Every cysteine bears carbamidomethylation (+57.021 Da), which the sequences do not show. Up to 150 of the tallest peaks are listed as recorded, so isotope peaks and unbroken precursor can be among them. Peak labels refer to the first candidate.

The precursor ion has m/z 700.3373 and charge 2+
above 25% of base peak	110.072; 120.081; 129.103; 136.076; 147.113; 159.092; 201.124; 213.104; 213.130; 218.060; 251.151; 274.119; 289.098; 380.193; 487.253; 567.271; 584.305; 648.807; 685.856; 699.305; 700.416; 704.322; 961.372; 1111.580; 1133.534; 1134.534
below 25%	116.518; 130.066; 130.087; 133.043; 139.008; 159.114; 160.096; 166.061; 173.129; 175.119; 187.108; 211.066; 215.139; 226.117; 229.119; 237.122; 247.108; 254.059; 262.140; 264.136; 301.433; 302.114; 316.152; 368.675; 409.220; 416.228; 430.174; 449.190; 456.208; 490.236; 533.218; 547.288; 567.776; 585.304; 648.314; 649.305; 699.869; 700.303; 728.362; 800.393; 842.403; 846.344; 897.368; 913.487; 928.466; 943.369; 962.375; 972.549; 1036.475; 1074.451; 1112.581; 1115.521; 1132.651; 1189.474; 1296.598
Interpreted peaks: a(1) = 133.043, imm. Y = 136.076, y(1) = 175.119, b(2) = 218.060, b(3) = 289.098, y(3) = 409.220, y(9)-H2O²⁺ = 547.288, y(6) = 800.393, y(7) = 913.487, y(9) = 1111.580, y(9) 13C = 1112.581
Candidate: CGAPTIYLDYAR - high, 99%
Modifications: only the fixed ones | Molecular formula: C62H94N16O19S | Calculated monoisotopic mass: 1398.6602 Da | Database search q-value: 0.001 | Protein's organism: Danio rerio | Observed mass: 1398.660 Da | Peptide ends: one end was not made by the enzyme

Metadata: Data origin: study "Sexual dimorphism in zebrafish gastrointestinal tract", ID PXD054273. Origin (species): Danio rerio. Recorded for this sample: material: gastrointestinal tract. Peptides were generated by digestion with trypsin. Instrument used: Q Exactive HF. Fragmentation used: HCD.